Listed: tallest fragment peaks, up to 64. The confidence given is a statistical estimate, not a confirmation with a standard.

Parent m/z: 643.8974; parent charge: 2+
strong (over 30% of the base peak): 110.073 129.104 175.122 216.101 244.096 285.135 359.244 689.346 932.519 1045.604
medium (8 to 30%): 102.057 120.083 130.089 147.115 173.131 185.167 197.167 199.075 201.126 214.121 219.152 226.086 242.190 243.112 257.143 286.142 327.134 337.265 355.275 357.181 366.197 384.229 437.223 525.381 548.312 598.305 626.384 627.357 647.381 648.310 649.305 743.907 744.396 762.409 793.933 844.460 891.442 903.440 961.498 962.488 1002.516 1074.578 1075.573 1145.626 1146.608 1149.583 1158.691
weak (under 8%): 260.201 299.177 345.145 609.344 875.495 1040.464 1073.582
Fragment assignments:
mz,ion
129.104,y1-18
1045.604,y11
932.519,y10
216.101,internal GGT
744.396,y8-18
762.409,y8
355.275,b3
147.115,y1
1158.691,y12
242.190,b2
647.381,y7
548.312,y6
286.142,internal GID
214.121,internal VGG
525.381,b5
337.265,b3-18
130.089,y1-17
875.495,y9
Peptide call: KLIGIDVGGTSVK - 0.99
Intensity explained: 34%
Backbone bonds with an ion: 8 of 12
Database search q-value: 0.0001
From protein: Glucokinase (glcK, A0A1D2LU08)
Order not fixed by the main ion series: G8-V12
Likely co-fragmented peptide: NETVGNAVALANKPNFDR (3+), giving y1 175.122, b2 244.096, b3 345.145, y3 437.223, y8 961.498, y9 1074.578, y10 1145.626

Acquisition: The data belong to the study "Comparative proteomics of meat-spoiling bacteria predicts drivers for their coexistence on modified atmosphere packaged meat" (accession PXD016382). Conditions of this sample: material: bacterial cells; medium: meat simulation medium; time: exponential growth phase. Proteins were digested with trypsin. Instrument = Q Exactive HF-X; fragmentation = HCD.